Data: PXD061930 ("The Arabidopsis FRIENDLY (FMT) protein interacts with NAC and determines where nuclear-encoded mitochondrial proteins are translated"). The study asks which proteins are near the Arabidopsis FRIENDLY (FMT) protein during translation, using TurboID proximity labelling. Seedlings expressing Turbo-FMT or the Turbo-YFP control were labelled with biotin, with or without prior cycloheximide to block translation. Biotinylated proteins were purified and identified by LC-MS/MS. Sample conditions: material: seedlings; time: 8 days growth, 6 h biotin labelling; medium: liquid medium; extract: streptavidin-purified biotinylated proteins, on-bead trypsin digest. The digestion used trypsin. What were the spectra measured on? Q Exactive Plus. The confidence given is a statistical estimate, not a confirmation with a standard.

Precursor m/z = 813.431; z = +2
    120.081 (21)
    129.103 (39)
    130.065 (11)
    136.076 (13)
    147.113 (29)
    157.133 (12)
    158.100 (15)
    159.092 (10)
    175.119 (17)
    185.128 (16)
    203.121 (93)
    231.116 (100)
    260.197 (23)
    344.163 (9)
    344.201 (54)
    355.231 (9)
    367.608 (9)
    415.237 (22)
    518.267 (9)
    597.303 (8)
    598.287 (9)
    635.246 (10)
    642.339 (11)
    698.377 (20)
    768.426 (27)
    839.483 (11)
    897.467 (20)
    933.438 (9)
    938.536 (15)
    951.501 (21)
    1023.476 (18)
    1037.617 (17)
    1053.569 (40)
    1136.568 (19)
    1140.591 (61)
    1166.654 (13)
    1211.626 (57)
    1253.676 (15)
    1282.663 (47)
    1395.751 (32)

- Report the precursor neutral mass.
  1624.847 Da, from (m/z − 1.00728) × 2.

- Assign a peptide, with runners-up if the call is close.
  MVLAASGVEHEELLK
Confidence: very high
Not ruled out: none found

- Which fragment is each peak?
  b2	231.116
a2	203.121
y10	1140.591
y11	1211.626
b3	344.201
y12	1282.663
y1-H2O	129.103
y13	1395.751
y1	147.113
y6	768.426
y2	260.197
b4	415.237
y7	897.467
y13^2	698.377
int(LA)	185.128
int(LA-CO)	157.133
int(VLAA)	355.231

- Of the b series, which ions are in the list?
  b2, b3 and b4.

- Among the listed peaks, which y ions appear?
  y1, y2, y6, y7, y10, y11, y12 and y13.